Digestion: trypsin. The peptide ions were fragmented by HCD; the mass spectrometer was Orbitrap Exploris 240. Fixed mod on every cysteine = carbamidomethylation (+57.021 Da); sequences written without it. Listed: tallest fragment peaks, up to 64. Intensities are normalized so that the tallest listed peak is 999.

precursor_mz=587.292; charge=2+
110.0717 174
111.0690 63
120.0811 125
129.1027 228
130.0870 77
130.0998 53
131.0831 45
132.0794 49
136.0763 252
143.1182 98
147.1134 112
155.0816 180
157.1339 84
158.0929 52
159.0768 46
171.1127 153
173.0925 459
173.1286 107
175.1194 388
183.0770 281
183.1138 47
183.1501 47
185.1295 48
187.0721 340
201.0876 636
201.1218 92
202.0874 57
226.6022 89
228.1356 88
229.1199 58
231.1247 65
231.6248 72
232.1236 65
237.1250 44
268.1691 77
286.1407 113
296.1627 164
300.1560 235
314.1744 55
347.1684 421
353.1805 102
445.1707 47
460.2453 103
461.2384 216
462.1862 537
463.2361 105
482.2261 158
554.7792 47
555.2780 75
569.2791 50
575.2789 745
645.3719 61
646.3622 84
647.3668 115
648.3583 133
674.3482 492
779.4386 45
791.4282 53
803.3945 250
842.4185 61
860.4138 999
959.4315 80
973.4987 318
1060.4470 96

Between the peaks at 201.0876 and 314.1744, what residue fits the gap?
The difference is 113.0868, which corresponds to leucine or isoleucine (L/I), residue mass 113.0841.

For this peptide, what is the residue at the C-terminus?
R, arginine.

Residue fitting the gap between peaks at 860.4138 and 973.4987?
The residue matching the gap of 113.0849 is leucine or isoleucine (L/I), residue mass 113.0841.

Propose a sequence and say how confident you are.
EALGEVLN[Deamidated]GDR (confident, 99%)

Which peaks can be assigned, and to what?
175.1194 y1, 347.1684 y3, 575.2789 y5, 674.3482 y6, 803.3945 y7, 860.4138 y8, 973.4987 y9, 201.0876 b2, 314.1744 b3, 158.0929 y1-NH3, 445.1707 y4-NH3, 183.0770 b2-H2O, 296.1627 b3-H2O, 353.1805 b4-H2O, 482.2261 b5-H2O, 173.0925 a2, 143.1182 internal LG-CO, 157.1339 internal AL-CO, 159.0768 internal GE-CO, 171.1127 internal LG, 185.1295 internal AL, 187.0721 internal GE, 201.1218 internal EV-CO, 229.1199 internal EV, 286.1407 internal GEV, 300.1560 internal LGE

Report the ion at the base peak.
Ion: y8. m/z: 860.4138. Corresponds to the last 8 residues (GEVLNGDR), charge 1+.

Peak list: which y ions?
y1, y3, y5, y6, y7, y8 and y9.

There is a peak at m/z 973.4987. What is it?
The identity of the m/z 973.4987 peak is y9: the last 9 residues (LGEVLNGDR), charge 1+.

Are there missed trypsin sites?
Missed cleavages: none.